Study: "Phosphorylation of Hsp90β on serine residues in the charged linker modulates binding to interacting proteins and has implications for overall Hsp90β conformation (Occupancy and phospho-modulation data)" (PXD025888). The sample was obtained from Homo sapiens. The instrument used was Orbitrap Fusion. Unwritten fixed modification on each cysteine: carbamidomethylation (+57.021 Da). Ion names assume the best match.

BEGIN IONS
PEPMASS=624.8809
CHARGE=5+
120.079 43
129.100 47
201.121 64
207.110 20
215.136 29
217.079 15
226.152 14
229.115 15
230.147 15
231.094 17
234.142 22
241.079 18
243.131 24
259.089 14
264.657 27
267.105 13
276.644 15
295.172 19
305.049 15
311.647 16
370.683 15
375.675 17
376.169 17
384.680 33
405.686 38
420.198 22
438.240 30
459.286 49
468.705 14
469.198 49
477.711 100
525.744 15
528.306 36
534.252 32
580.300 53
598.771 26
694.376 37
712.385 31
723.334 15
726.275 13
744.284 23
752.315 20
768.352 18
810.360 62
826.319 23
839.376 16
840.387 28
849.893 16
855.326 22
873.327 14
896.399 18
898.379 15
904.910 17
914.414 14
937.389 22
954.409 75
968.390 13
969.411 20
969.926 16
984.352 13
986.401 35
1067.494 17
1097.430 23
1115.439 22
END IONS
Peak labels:
y2 234.142
y4 459.286
y7 810.360
y7²⁺ 405.686
y15²⁺ 898.379
b2 230.147
b4 438.240
b5²⁺ 276.644
b7 768.352
b7²⁺ 384.680
b8²⁺ 420.198
b9 954.409
b9²⁺ 477.711
b10 1067.494
b10²⁺ 534.252
b11²⁺ 598.771
y1-H2O 129.100
y5-H3PO4 528.306
y5-H3PO4²⁺ 264.657
y7-H3PO4 712.385
b6-NH3²⁺ 311.647
b7-H2O²⁺ 375.675
b7-NH3²⁺ 376.169
b9-NH3 937.389
b9-H2O²⁺ 468.705
b9-NH3²⁺ 469.198
b10-NH3²⁺ 525.744
int(DL-CO) 201.121
int(LE-CO) 215.136
int(SE) 217.079
int(PK) 226.152
int(DL) 229.115
int(EE-CO) 231.094
int(EE-H2O) 241.079
int(LE) 243.131
int(EE) 259.089
int(EH) 267.105
imm F 120.079
Best candidate: KTAHNSEADLEESFNEHELEPSS(+79.97)PKSK [probable, 95%]
Elemental formula: C128H199N36O53P; Mass error: -1.3 ppm; Explained intensity: 68%; Organism: Homo sapiens; Measured neutral mass: 3119.368 Da